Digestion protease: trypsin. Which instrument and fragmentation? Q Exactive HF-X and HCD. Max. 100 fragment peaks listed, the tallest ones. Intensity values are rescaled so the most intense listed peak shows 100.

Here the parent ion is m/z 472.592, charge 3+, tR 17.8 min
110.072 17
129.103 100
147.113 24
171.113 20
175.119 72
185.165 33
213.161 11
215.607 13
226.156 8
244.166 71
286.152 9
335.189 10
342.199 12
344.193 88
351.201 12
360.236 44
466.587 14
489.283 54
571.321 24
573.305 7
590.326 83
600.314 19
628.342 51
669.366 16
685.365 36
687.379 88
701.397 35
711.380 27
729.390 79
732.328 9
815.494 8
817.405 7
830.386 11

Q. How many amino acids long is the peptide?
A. It has 13 residues.

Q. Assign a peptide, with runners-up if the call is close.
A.
1. VIRSDGTPTEGKR (0.99)

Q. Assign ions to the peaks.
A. 175.12 is y1, 185.17 is a2, 213.16 is b2, 335.19 is y6-H2O^2, 344.19 is y6^2, 360.24 is y3, 466.59 is parent-H2O^3, 489.28 is y4, 571.32 is b5, 573.31 is y5-NH3, 590.33 is y5, 628.34 is b6, 669.37 is y6-H2O, 687.38 is y6, 701.40 is a7, 711.38 is b7-H2O, 729.39 is b7

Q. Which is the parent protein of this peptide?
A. THO complex subunit 5 homolog (Thoc5, Q8BKT7), residues 13 to 25.

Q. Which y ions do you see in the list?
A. y1, y3, y4, y5 and y6.